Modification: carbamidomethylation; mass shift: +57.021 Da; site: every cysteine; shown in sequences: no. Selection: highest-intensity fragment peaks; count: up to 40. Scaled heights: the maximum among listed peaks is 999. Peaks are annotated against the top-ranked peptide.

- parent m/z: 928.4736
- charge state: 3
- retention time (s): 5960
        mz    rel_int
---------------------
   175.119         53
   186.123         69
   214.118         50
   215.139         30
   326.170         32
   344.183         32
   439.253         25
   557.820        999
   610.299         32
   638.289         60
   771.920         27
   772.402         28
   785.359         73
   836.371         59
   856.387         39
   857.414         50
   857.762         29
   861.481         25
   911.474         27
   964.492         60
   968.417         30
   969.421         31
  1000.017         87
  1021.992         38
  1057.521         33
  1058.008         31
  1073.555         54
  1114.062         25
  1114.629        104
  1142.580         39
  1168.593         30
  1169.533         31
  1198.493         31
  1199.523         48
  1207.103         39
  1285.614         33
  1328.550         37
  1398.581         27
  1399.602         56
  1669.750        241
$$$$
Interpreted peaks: y1+ 175.119; y7+ 861.481; y9+ 1114.629; y9++ 557.820; y13++ 771.920; y18++ 964.492; y19++ 1000.017; y20++ 1073.555; y24++ 1285.614; b2+ 214.118; b6+ 638.289; b7+ 785.359; b8+ 856.387; b17+ 1669.750; a2+ 186.123
Call: NVTADHFAGAAADEIADPRPYAEILR [90%]
Modified residues: none
Chemical formula: C122H187N35O40
Calculated mass: 2782.3675 Da
Share of listed intensity explained: 69%
Backbone bonds with an ion: 8 of 25
Observed mass: 2782.399 Da
Order not shown by the fragments: N1-V2, T3-H6, G9-D13, E14-D17, P18-R19, P20-L25

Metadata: The proteins underwent trypsin digestion. Instrument used: Orbitrap Exploris 480. Fragmentation used: HCD.